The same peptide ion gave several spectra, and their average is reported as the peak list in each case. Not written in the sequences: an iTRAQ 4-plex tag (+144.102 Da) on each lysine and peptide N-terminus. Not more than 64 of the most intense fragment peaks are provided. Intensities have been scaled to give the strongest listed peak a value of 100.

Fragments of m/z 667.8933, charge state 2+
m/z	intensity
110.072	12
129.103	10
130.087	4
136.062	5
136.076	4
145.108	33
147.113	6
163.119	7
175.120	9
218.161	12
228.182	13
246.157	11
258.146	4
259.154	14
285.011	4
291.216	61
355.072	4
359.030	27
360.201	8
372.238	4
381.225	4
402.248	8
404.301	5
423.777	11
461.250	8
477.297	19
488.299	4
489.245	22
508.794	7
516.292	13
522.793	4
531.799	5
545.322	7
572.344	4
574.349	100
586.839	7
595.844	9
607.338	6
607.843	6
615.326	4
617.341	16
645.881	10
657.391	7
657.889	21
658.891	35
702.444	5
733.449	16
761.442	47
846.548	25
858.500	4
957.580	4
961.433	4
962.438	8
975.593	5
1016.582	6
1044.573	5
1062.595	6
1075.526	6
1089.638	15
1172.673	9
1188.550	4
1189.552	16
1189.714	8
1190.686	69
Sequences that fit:
* TNEKPWK | 0.99
PTMs: only the fixed ones | Theoretical neutral mass: 1333.7720 Da | Matched intensity: 57% | Bonds covered: 6 of 6
Marked peaks: 145.108 cleaved tag, 218.161 a1, 246.157 b1, 291.216 y1, 360.201 b2, 381.225 b4 2+, 402.248 int EK, 423.777 y4 2+, 461.250 a3, 477.297 y2, 488.299 y5 2+, 489.245 b3, 516.292 int NEK, 522.793 b6 2+, 545.322 y6 2+, 574.349 y3, 658.891 precursor-H2O 2+, 733.449 a4, 761.442 b4, 846.548 y4, 858.500 b5, 957.580 y5-H2O, 975.593 y5, 1016.582 a6, 1044.573 b6, 1089.638 y6

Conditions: Source species: Plasmodium falciparum. Which fragmentation method? HCD.